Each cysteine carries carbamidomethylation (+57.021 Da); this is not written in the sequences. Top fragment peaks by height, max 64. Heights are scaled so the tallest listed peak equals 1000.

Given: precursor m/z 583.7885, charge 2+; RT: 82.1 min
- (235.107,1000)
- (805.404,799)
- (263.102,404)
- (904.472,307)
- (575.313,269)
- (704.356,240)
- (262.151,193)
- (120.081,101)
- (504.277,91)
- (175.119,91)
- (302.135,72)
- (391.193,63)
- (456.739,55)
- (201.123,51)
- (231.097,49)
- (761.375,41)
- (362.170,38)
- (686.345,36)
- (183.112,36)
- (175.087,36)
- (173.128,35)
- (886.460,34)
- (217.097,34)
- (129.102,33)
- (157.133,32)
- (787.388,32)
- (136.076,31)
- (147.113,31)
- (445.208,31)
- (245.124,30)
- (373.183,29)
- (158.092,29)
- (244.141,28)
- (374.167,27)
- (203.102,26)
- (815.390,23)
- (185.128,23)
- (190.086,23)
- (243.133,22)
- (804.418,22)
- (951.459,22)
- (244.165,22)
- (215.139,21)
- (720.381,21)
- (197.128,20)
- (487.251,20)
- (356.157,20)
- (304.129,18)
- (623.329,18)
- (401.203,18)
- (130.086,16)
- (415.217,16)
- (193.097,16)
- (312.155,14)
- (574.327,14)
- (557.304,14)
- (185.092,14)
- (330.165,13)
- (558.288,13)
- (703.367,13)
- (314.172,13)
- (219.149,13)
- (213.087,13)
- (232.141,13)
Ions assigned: 235.107 a2 | 805.404 y7 | 263.102 b2 | 904.472 y8 | 575.313 y5 | 704.356 y6 | 262.151 y2 | 120.081 imm F | 504.277 y4 | 175.119 y1 | 302.135 int TEA | 391.193 y3 | 201.123 int VT | 231.097 int TE | 362.170 b3 | 686.345 y6-18 | 183.112 int VT-18 | 173.128 int VT-28 | 886.460 y8-18 | 157.133 int AL-28 | 787.388 y7-18 | 445.208 b4-18 | 245.124 y2-17 | 373.183 y3-18 | 158.092 y1-17 | 244.141 y2-18 | 374.167 y3-17 | 203.102 int TE-28 | 185.128 int AL | 243.133 int LQ[Deamidated] | 215.139 int LQ[Deamidated]-28 | 487.251 y4-17 | 401.203 int VTEA | 415.217 int TEAL | 312.155 int VTE-18 | 557.304 y5-18 | 330.165 int VTE | 558.288 y5-17 | 314.172 int EAL | 213.087 int TE-18
Candidate peptides:
1. DFVTEALQ[Deamidated]SR, 99%
Molecular formula: C50H79N13O19
Error: +0.8 ppm
Matched intensity: 89%
Cleavages seen: 8 of 9
Protein match: Phosphomevalonate kinase (PMVK, Q15126)
Location: 23-32
Protein's organism: Homo sapiens
Measured neutral mass: 1165.562 Da

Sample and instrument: This one is from Homo sapiens. Sample details: clinical group: histologically normal; time: fetal; material: brain; extract: basic reversed-phase peptide fractionation; method: basic reversed-phase fractionation, LTQ Orbitrap Elite; fraction: 05. Cleaved with trypsin. How were the ions fragmented? By HCD.